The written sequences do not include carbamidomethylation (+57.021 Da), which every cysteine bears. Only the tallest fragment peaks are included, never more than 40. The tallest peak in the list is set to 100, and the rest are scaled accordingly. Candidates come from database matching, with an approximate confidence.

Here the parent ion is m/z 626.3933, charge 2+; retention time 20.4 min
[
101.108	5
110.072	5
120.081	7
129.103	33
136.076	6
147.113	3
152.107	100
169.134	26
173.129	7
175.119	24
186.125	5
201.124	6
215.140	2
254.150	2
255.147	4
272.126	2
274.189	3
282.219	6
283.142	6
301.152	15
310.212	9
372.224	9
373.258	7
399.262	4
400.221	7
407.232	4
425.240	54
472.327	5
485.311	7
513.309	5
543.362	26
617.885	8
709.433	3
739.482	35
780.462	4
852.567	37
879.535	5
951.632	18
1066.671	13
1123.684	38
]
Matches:
1. KGDVLK(+68.03)AVVVR, very strong
Precursor error: +0.8 ppm | Share of listed intensity explained: 53% | Cleavages seen: 10 of 10 | Measured neutral mass: 1250.772 Da | Order not shown by the fragments: none
Peak labels:
[
101.108	5 <a1>
110.072	5 <?>
120.081	7 <?>
129.103	33 <?>
136.076	6 <?>
147.113	3 <?>
152.107	100 <?>
169.134	26 <?>
173.129	7 <?>
175.119	24 <y1>
186.125	5 <b2>
201.124	6 <?>
215.140	2 <?>
254.150	2 <?>
255.147	4 <?>
272.126	2 <int. GDV>
274.189	3 <y2>
282.219	6 <int. LK(+68.03)-CO>
283.142	6 <b3-H2O>
301.152	15 <b3>
310.212	9 <int. LK(+68.03)>
372.224	9 <a4>
373.258	7 <y3>
399.262	4 <?>
400.221	7 <b4>
407.232	4 <?>
425.240	54 <?>
472.327	5 <y4>
485.311	7 <a5>
513.309	5 <b5>
543.362	26 <y5>
617.885	8 <precursor-NH3 2+>
709.433	3 <b6>
739.482	35 <y6>
780.462	4 <b7>
852.567	37 <y7>
879.535	5 <b8>
951.632	18 <y8>
1066.671	13 <y9>
1123.684	38 <y10>
]

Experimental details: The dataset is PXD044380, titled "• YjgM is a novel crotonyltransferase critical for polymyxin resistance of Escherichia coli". The sample under study is from Escherichia coli. Recorded for this sample: material: whole-cell protein; genotype: wild type; extract: crotonyl-lysine peptide enrichment. Proteolysis: trypsin. Acquired on Q Exactive with HCD.